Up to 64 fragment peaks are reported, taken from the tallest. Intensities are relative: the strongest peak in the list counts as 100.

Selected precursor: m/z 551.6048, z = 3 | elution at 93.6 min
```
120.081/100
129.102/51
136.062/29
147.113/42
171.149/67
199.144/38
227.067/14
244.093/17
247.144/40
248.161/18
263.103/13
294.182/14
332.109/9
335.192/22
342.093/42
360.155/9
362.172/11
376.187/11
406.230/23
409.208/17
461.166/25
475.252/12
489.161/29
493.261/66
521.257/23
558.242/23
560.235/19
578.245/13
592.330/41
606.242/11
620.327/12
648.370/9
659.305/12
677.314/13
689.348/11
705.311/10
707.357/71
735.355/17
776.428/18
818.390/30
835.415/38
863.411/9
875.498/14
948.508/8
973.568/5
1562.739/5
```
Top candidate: VVS(fo)EDFLQDVSASTK, 85%
PTMs: formylation on S3
Calculated monoisotopic mass: 1651.7941 Da
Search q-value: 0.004
Protein: Poly [ADP-ribose] polymerase 1 (PARP1, P09874)
Protein's organism: Homo sapiens
Precursor neutral mass: 1651.793 Da
Peak identities:
y1 +K	147.113
y2 +T	248.161
y3 +S	335.192
y4 +A	406.230
y5 +S	493.261
y6 +V	592.330
y7 +D	707.357
y8 +Q	835.415
y9 +L	948.508
b2 +VV	199.144
b5 +S(fo)ED	558.242
b6 +F	705.311
b7 +L	818.390
y1-H2O	129.102
y5-H2O	475.252
y7-H2O	689.348
y8-H2O 2+	409.208
a2	171.149
a6	677.314
QD internal	244.093
DF internal	263.103
DFL internal	376.187
Imm-F	120.081

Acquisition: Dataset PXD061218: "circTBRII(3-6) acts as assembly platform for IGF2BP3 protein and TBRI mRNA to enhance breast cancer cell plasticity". The material is from Homo sapiens. Sample details: strain: MDA-MB-231; material: cell lysate; extract: RNA pull-down with biotinylated antisense probe, on-bead tryptic digest. Peptides were produced with trypsin as the protease. Acquisition details: instrument Orbitrap Exploris 480, fragmentation HCD.